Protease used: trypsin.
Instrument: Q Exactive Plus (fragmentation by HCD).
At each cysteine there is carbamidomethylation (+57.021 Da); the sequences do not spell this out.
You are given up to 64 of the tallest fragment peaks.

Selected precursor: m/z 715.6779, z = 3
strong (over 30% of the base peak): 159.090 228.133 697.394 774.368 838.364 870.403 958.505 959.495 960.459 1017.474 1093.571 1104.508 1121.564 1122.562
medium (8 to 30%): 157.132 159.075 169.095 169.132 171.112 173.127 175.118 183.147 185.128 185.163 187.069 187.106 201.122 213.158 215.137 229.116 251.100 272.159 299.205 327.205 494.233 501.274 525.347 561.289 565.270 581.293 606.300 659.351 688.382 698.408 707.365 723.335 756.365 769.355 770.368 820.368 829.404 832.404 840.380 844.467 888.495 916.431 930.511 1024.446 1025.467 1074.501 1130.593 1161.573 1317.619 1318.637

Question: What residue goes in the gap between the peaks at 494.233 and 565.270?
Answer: Subtraction gives 71.037, which matches the residue mass of alanine (A) (71.037).

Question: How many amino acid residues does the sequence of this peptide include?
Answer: A total of 19 residues.

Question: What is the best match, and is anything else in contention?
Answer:
* AVRVVGDFNYWDGTATAM[Oxidation]R, probability 99%

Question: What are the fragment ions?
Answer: y1 = 175.118 | y4 = 494.233 | y5 = 565.270 | y7 = 723.335 | y8 = 838.364 | y9 = 1024.446 | b2 = 171.112 | b5 = 525.347 | b7 = 697.394 | b8 = 844.467 | b9 = 958.505 | b10 = 1121.564 | b10²⁺ = 561.289 | y5-CH4SO = 501.274 | y8-CH4SO = 774.368 | a9 = 930.511 | a10 = 1093.571 | W immonium = 159.090 | b10+i = 1122.562